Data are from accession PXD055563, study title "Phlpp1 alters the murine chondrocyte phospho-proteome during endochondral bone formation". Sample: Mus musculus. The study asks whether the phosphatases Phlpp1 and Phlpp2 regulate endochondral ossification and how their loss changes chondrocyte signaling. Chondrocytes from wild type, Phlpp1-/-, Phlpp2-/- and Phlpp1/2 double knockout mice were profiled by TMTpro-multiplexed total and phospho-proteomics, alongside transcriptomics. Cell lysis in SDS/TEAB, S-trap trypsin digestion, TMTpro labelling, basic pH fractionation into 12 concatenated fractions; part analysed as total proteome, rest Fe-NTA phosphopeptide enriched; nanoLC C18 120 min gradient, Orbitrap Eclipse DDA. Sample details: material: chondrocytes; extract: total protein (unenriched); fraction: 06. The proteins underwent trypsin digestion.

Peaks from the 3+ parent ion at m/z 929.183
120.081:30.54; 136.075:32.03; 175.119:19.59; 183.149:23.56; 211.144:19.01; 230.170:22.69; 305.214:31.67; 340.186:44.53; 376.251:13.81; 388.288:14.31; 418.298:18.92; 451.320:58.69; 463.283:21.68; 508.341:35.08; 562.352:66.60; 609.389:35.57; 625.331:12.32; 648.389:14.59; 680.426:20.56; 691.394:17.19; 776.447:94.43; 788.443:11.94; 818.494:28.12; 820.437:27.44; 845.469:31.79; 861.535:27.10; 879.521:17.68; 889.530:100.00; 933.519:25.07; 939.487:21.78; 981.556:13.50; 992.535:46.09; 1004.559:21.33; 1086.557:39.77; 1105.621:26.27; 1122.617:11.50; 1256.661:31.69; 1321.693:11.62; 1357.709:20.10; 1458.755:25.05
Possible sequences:
#1 (+304.21)-LTEAGIPLEVTTGIFSNISSIYR (99%)
Mods: a TMTpro tag on the N-terminus | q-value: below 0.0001 | Precursor neutral mass: 2784.527 Da
Ions assigned:
120.081:30.54 [F immonium]; 136.075:32.03 [Y immonium]; 175.119:19.59 [y(1)]; 183.149:23.56 [n/a]; 211.144:19.01 [n/a]; 230.170:22.69 [n/a]; 305.214:31.67 [cleaved tag]; 340.186:44.53 [int PLE]; 376.251:13.81 [n/a]; 388.288:14.31 [n/a]; 418.298:18.92 [b(1)]; 451.320:58.69 [n/a]; 463.283:21.68 [n/a]; 508.341:35.08 [n/a]; 562.352:66.60 [n/a]; 609.389:35.57 [n/a]; 625.331:12.32 [y(5)]; 648.389:14.59 [b(3)]; 680.426:20.56 [n/a]; 691.394:17.19 [n/a]; 776.447:94.43 [b(5)]; 788.443:11.94 [n/a]; 818.494:28.12 [n/a]; 820.437:27.44 [n/a]; 845.469:31.79 [n/a]; 861.535:27.10 [a(6)]; 879.521:17.68 [n/a]; 889.530:100.00 [b(6)]; 933.519:25.07 [n/a]; 939.487:21.78 [y(8)]; 981.556:13.50 [n/a]; 992.535:46.09 [n/a]; 1004.559:21.33 [n/a]; 1086.557:39.77 [y(9)]; 1105.621:26.27 [n/a]; 1122.617:11.50 [n/a]; 1256.661:31.69 [y(11)]; 1321.693:11.62 [n/a]; 1357.709:20.10 [y(12)]; 1458.755:25.05 [y(13)]